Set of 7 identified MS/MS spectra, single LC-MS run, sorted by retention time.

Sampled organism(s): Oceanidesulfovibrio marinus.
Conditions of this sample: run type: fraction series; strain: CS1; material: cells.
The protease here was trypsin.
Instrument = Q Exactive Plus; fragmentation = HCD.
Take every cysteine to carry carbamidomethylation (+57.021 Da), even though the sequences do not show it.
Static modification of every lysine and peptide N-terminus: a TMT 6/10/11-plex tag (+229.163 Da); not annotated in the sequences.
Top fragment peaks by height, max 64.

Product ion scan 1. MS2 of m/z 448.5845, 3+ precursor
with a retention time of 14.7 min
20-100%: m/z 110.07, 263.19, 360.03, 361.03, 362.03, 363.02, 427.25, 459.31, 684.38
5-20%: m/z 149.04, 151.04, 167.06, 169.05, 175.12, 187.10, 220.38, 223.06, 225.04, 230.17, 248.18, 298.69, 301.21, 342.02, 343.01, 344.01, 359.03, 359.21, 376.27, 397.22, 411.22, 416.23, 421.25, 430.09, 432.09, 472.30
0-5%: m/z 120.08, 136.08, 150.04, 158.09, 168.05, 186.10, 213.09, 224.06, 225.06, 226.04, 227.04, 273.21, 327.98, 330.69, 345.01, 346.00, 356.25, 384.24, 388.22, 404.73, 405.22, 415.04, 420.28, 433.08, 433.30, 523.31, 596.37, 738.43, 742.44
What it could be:
- EIPDHM(ox)K	90%
Mods: oxidation on M6
Matched peaks: imm H (110.07), cleaved tag (230.17), y3-CH4SO(2+) (298.69), y3(2+) (330.69), b1 (359.21), y1 (376.27), b5(2+) (411.22), precursor-CH4SO(3+) (427.25), y2-CH4SO (459.31), b2 (472.30), y2 (523.31), y3-CH4SO (596.37), b4 (684.38)

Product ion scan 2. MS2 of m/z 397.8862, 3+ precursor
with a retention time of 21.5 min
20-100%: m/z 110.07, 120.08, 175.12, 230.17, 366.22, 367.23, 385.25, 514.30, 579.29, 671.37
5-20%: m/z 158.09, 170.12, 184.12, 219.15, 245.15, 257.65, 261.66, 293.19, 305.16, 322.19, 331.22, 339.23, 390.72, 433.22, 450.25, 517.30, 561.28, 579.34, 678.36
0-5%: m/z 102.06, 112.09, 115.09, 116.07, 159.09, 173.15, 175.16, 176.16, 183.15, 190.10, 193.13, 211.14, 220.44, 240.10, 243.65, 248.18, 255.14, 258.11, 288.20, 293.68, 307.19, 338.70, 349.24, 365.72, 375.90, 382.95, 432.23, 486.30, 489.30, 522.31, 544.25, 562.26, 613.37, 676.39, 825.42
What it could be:
- HFVEQFR	99%
Mods: only the fixed ones
Matched peaks: imm E (102.06), imm H (110.07), imm R-NH3 (112.09), imm F (120.08), y1-NH3 (158.09), y1 (175.12), b1(2+) (184.12), cleaved tag (230.17), EQ-H2O internal (240.10), b2(2+) (257.65), EQ internal (258.11), y2-NH3 (305.16), b3(2+) (307.19), y2 (322.19), a1 (339.23), b1 (367.23), y3-H2O (432.23), y3-NH3 (433.22), y3 (450.25), a2 (486.30), b2 (514.30), y4-H2O (561.28), y4-NH3 (562.26), y4 (579.29), b3 (613.37), y5 (678.36), y6 (825.42)
Likely co-fragmented peptide: TWPGHPLR, 3+, precursor 398.23. Ions: y2 (288.20), y3 (385.25), b2 (517.30), y4 (522.31), y5 (579.34), b4 (671.37), y6 (676.39)

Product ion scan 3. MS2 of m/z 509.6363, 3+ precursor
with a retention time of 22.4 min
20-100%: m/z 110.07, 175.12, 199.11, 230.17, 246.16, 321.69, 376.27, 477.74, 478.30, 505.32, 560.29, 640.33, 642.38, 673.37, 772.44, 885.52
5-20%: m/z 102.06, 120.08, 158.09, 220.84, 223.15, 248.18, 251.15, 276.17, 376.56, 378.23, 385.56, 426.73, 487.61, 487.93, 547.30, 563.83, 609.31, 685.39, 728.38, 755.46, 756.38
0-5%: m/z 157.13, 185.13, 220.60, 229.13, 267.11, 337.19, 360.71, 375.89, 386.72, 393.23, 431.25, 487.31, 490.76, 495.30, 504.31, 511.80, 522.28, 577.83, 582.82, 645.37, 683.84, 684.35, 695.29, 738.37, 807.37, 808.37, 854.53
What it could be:
- SNEIVLHEK	99%
Mods: only the fixed ones
Matched peaks: imm E (102.06), imm H (110.07), LH-CO internal (223.15), cleaved tag (230.17), LH internal (251.15), HE internal (267.11), y3(2+) (321.69), y1 (376.27), y4(2+) (378.23), b2 (431.25), y2-H2O (487.31), y2 (505.32), b7(2+) (511.80), b3 (560.29), y3 (642.38), a4 (645.37), b4 (673.37), y4 (755.46), b5 (772.44), y5 (854.53), b6 (885.52)

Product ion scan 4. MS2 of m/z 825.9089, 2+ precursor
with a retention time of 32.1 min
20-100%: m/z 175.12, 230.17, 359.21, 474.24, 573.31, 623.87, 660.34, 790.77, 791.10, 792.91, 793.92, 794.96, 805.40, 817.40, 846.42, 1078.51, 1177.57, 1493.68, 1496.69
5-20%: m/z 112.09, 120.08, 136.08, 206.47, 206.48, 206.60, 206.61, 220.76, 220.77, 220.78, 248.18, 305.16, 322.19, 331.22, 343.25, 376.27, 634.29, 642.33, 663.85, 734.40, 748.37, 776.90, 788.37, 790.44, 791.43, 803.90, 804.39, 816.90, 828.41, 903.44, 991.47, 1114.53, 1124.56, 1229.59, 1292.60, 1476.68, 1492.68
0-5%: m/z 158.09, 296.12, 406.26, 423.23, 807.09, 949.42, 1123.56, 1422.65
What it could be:
- EDVSWGPNNTFR	99%
Mods: only the fixed ones
Matched peaks: imm R-NH3 (112.09), imm F (120.08), y1-NH3 (158.09), y1 (175.12), cleaved tag (230.17), y2-NH3 (305.16), y2 (322.19), a1 (331.22), b1 (359.21), y3 (423.23), b2 (474.24), b3 (573.31), y5-NH3 (634.29), b4-H2O (642.33), b4 (660.34), y6 (748.37), y7-NH3 (788.37), y7 (805.40), precursor-H2O(2+) (816.90), precursor-NH3(2+) (817.40), b5-H2O (828.41), b5 (846.42), b6 (903.44), y8 (991.47), y9 (1078.51), b8 (1114.53), y10 (1177.57), y11 (1292.60), b11 (1476.68)

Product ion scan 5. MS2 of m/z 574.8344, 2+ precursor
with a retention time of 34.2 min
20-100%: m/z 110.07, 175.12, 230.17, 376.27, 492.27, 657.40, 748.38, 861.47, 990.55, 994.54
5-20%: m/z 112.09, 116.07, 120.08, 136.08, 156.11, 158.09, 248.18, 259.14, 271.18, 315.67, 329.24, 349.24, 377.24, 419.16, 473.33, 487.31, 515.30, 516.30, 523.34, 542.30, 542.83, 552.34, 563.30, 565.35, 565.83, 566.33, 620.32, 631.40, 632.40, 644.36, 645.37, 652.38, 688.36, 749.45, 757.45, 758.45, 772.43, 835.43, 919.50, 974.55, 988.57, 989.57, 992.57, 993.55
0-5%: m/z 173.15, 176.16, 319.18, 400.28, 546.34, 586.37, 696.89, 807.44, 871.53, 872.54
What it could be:
- FDAGQIIR	99%
Mods: only the fixed ones
Matched peaks: imm R-NH3 (112.09), imm F (120.08), y1-NH3 (158.09), y1 (175.12), cleaved tag (230.17), y2-NH3 (271.18), a1 (349.24), b1 (377.24), b2 (492.27), b3 (563.30), precursor-H2O(2+) (565.83), precursor-NH3(2+) (566.33), y5 (586.37), b4 (620.32), y6 (657.40), b5 (748.38), y7 (772.43), b6 (861.47), b7 (974.55)

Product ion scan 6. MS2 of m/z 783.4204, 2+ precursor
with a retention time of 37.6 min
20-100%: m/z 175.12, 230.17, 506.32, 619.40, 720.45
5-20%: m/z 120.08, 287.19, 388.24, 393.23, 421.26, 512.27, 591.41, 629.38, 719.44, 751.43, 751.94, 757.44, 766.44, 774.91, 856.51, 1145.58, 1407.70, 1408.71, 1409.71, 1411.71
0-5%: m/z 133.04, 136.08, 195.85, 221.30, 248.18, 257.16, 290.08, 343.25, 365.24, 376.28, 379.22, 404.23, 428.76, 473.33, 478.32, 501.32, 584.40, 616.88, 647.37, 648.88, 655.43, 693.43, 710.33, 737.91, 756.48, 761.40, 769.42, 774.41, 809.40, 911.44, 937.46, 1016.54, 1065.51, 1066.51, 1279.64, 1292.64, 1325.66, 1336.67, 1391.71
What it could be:
- GTLQQVCEFVR	99%
Mods: only the fixed ones
Matched peaks: imm F (120.08), imm C(cam) (133.04), y1 (175.12), cleaved tag (230.17), y2-NH3 (257.16), b1 (287.19), b2 (388.24), y3-NH3 (404.23), y3 (421.26), a3 (473.33), b3 (501.32), b4 (629.38), y5 (710.33), b5 (757.44), precursor-H2O(2+) (774.41), precursor-NH3(2+) (774.91), y6 (809.40), b6 (856.51), y7 (937.46), b7 (1016.54), y8 (1065.51), y8 iso1 (1066.51), b8 (1145.58), y10 (1279.64), b9 (1292.64), b10 (1391.71)

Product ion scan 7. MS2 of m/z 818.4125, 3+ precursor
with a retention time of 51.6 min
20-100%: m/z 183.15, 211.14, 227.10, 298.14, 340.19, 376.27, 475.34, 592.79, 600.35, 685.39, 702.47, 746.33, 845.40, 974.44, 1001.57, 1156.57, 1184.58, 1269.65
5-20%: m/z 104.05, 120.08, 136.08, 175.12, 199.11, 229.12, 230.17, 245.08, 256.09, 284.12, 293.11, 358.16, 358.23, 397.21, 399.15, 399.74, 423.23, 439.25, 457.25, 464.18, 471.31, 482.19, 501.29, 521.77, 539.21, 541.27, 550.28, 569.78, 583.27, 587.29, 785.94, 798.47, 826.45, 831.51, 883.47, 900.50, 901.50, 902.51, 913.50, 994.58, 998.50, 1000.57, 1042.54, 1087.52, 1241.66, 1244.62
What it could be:
- QLEPEGDTGLPLEVYCFTR	99%
Mods: only the fixed ones
Matched peaks: imm F (120.08), imm Y (136.08), y1 (175.12), LP-CO internal (183.15), EP-CO internal (199.11), LP internal (211.14), EP internal (227.10), EV internal (229.12), cleaved tag (230.17), PEG internal (284.12), LEP internal (340.19), b1 (358.23), PEGD internal (399.15), y3 (423.23), PLEV internal (439.25), b2 (471.31), y4 (583.27), y9(2+) (592.79), b3 (600.35), y5 (746.33), b5 (826.45), y6 (845.40), b6 (883.47), y7 (974.44), b7 (998.50), y8 (1087.52), b9 (1156.57), y9 (1184.58), a10 (1241.66), b10 (1269.65)